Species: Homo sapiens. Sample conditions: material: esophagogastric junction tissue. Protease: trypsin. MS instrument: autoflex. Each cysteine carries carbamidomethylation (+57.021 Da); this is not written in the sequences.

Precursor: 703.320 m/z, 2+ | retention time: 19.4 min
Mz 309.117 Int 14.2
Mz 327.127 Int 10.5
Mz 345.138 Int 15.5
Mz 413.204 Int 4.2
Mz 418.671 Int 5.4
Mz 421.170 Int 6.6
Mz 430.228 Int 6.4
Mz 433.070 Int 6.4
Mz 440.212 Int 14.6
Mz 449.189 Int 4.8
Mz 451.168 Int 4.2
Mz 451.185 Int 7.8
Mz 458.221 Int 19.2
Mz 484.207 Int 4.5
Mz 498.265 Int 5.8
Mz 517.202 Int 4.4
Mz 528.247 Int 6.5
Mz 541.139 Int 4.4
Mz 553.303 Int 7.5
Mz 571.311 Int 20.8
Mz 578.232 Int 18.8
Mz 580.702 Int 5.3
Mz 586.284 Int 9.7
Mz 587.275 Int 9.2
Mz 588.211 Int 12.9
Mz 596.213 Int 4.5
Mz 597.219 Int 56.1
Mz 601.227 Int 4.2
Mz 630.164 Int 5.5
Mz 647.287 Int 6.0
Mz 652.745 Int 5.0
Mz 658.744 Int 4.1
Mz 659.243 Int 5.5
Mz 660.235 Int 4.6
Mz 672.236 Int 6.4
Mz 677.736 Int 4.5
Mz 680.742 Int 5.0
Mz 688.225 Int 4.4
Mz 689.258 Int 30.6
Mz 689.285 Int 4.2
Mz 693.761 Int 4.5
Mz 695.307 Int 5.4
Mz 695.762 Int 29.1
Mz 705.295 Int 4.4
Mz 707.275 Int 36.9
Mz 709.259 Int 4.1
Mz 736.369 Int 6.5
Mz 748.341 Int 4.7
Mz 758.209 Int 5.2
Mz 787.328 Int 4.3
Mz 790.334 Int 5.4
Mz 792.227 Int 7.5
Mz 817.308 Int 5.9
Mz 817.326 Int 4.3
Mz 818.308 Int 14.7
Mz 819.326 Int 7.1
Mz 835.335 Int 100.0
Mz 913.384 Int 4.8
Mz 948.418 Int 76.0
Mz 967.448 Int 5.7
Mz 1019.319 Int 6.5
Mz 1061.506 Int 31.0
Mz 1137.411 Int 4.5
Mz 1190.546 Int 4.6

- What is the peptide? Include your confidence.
  ESQLLQEENCR - very strong

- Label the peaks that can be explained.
  327.127 (b3-H2O+), 345.138 (b3+), 430.228 (a4+), 440.212 (b4-H2O+), 449.189 (y3+), 458.221 (b4+), 553.303 (b5-H2O+), 571.311 (b5+), 578.232 (y4+), 586.284 (y9-H2O++), 689.258 (y5-H2O+), 707.275 (y5+), 817.326 (y6-H2O+), 818.308 (y6-NH3+), 835.335 (y6+), 948.418 (y7+), 1061.506 (y8+)